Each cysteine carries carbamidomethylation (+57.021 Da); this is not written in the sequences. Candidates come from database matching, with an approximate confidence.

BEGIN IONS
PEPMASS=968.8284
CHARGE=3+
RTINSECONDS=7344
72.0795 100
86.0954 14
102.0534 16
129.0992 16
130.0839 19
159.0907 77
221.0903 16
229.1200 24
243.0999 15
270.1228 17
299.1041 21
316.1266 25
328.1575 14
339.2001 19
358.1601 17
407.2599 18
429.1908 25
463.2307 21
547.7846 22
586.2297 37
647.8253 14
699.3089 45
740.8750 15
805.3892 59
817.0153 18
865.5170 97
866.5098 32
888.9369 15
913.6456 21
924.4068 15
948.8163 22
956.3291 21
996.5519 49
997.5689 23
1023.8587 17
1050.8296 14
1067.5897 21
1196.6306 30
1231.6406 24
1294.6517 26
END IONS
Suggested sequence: (fo)-VDVDELKPVAAEWEVEAMPTFLFLK
Match probability: 0.85
Other candidates: other (0.15)
Chemical formula: C136H206N28O40S; Mass error: -1.1 ppm; Share of listed intensity explained: 66%; Backbone bonds with an ion: 12 of 24; Precursor neutral mass: 2903.463 Da; Order not fixed by the main ion series: V1-D2, V3-E5, K7-A10, A11-E12, P19-L22, F23-K25
Ions assigned:
72.0795,imm V
865.5170,y7
159.0907,imm W
805.3892,b14 2+
996.5519,y8
699.3089,b6
586.2297,b5
1196.6306,y10
1294.6517,b12
316.1266,int. EW
547.7846,b10 2+
1067.5897,y9
339.2001,int. PVAA
130.0839,y1-NH3
407.2599,y3
358.1601,int. DEL
102.0534,imm E
243.0999,b2
740.8750,b13 2+
86.0954,imm L/I
647.8253,b12 2+

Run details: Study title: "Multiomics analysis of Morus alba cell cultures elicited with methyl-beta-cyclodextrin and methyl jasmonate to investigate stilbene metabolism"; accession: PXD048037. The sample originates from Morus alba. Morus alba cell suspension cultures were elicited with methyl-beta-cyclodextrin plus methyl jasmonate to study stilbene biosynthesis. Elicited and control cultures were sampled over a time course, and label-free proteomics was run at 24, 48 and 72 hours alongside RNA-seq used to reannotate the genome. Experimental condition: material: suspension culture cells; extract: total protein, phenol extraction, tryptic digest; treatment: control (unelicited); time: 72 h. Cleaved with trypsin. Instrument: 6550 iFunnel Q-TOF LC/MS, CID.